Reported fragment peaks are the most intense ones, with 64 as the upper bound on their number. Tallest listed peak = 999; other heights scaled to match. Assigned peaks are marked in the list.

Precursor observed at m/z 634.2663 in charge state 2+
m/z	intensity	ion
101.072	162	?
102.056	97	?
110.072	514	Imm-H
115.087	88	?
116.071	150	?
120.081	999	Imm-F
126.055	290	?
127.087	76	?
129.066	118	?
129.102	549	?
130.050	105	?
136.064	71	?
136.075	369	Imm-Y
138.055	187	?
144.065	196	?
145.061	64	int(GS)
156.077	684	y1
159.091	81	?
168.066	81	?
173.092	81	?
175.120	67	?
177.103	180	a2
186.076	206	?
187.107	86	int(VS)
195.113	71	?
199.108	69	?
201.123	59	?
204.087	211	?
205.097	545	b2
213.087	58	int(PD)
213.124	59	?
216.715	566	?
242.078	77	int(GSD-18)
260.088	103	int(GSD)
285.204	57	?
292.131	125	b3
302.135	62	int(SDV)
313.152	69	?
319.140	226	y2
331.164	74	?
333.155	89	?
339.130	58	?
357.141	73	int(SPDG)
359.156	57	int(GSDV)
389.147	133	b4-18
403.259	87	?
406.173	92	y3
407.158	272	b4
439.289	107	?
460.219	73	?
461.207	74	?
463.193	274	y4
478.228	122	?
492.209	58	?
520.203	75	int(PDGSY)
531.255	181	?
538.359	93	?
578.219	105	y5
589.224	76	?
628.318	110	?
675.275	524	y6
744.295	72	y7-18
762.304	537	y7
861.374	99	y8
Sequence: FGSDVSPDGSYH
Estimated confidence: firm, 99%
Not ruled out: none
Mass error: +2.2 ppm | Explained intensity: 56% | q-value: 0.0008 | Stretches of unproven order: F1-G2

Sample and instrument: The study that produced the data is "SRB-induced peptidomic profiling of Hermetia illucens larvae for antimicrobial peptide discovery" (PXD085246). The sample was prepared from Hermetia illucens. Recorded for this sample: material: whole larvae; time: fifth-instar larvae, 24 h after challenge; treatment: untreated control; extract: 8 M urea lysate, ultrafiltration filtrate (peptides). A protease was not used on the sample before the peptides were measured. Instrument used: Q Exactive HF-X. Fragmentation used: HCD.